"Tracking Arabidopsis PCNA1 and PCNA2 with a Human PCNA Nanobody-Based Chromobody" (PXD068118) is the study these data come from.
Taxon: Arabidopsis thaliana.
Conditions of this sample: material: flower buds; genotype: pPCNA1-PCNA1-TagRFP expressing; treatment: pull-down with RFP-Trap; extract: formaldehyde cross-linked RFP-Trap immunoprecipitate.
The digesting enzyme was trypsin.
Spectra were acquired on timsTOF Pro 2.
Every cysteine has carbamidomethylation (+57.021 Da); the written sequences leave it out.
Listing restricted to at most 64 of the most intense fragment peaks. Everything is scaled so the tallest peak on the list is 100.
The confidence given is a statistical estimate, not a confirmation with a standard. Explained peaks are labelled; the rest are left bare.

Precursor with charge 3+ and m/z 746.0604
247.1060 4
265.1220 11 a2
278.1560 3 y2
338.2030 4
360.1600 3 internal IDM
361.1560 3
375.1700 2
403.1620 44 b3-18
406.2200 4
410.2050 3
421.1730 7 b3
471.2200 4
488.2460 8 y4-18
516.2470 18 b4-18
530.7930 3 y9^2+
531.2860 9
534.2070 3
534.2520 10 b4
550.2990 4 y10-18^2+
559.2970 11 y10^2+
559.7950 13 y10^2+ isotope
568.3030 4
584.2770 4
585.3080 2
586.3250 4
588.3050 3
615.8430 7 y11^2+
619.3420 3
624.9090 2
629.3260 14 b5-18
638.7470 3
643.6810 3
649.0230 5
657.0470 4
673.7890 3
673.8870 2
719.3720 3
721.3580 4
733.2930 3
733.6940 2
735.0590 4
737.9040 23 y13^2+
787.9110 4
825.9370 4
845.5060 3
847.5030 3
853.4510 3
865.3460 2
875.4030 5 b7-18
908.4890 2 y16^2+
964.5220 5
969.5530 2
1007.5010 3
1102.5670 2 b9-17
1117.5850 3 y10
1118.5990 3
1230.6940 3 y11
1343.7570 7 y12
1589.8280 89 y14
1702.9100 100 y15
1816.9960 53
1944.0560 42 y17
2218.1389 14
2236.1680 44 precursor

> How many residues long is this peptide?
19 residues.

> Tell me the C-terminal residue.
That is lysine (K).

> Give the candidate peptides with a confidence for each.
EYQIIDMLIGPTLKDEVMK - 0.99

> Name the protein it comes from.
Small ribosomal subunit protein uS5x (RPS2C, P49688), residues 84 to 102; it is shared, with other genes numbering 2.